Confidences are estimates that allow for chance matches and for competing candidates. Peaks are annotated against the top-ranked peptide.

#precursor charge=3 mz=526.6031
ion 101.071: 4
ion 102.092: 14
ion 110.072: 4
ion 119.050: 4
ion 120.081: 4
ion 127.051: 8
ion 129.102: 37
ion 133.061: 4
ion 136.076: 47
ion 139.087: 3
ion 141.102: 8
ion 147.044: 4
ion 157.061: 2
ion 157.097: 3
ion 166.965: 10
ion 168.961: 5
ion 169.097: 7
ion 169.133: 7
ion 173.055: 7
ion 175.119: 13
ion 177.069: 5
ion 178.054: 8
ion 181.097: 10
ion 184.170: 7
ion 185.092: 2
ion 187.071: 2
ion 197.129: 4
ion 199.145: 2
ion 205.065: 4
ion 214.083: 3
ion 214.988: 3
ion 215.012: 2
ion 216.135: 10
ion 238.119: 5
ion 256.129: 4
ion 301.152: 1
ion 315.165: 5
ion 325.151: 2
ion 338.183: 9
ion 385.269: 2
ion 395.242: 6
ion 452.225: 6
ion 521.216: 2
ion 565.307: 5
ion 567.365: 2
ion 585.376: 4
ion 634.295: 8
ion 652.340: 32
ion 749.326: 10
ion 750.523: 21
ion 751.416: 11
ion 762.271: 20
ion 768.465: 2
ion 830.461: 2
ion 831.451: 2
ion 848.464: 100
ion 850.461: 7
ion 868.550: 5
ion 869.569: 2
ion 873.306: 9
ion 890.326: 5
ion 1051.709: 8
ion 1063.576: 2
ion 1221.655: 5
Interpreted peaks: 848.464: y7, 136.076: imm(Y), 652.340: y5, 175.119: y1, 751.416: y6, 216.135: internal SK, 338.183: y2, 141.102: internal PA-28, 169.133: internal PV-28, 173.055: b2, 169.097: internal PA, 452.225: y3, 1221.655: y11, 238.119: internal SPA-18, 315.165: internal SIN, 565.307: y4, 256.129: internal SPA, 197.129: internal PV, 157.097: internal SP-28, 1063.576: y9, 185.092: internal SP, 830.461: y7-18
Top candidate: GDSPASSKPVSINYR
Probability: 99%
Modifications: none
Chemical formula: C67H108N20O24
Precursor mass error: +1.9 ppm
Explained intensity: 52%
Bond coverage: 10 of 14
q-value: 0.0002
Measured neutral mass: 1576.787 Da

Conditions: Proteins were proteolysed with trypsin. Spectrometer: Q Exactive HF.